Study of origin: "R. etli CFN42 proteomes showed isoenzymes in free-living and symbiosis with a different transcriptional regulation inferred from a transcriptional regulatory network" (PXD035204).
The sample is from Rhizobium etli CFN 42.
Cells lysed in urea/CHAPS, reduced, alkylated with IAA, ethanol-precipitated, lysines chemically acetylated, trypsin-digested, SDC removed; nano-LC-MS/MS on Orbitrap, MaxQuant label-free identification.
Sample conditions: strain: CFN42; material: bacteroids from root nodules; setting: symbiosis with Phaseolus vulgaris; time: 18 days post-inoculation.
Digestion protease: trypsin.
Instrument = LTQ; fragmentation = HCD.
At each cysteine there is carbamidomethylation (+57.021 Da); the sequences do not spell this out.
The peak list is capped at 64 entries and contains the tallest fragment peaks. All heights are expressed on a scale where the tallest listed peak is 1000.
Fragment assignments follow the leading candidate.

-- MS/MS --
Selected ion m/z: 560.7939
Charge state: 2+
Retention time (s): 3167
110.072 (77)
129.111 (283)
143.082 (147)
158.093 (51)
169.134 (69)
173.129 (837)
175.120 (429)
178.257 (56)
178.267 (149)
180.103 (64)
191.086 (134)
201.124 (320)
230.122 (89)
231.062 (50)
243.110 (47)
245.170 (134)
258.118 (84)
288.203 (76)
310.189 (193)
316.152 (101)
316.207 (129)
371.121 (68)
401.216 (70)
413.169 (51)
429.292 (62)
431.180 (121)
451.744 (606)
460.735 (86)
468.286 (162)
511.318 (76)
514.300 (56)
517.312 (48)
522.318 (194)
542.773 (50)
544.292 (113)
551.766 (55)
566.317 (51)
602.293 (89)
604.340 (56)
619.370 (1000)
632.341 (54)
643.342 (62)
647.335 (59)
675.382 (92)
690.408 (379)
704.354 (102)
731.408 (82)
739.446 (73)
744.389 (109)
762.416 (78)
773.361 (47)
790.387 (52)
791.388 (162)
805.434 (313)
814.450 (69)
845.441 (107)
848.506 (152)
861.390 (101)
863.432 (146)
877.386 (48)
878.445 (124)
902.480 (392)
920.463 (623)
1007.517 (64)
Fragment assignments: 110.072 (Imm-H); 158.093 (y1-NH3); 173.129 (a2); 175.120 (y1); 201.124 (b2); 231.062 (internal DD); 288.203 (y2); 310.189 (y5²⁺); 316.152 (b3); 413.169 (b4-H2O); 431.180 (b4); 460.735 (y8²⁺); 522.318 (y4); 619.370 (y5); 690.408 (y6); 805.434 (y7); 920.463 (y8)
Candidate: SLDDAPPHIR (confidence 0.99)
Precursor error: +5.3 ppm; Explained intensity: 49%; Backbone bonds with an ion: 7 of 9; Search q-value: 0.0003; Taxon: Rhizobium etli; Observed mass: 1119.573 Da; Order not fixed by the main ion series: S1-L2, P7-H8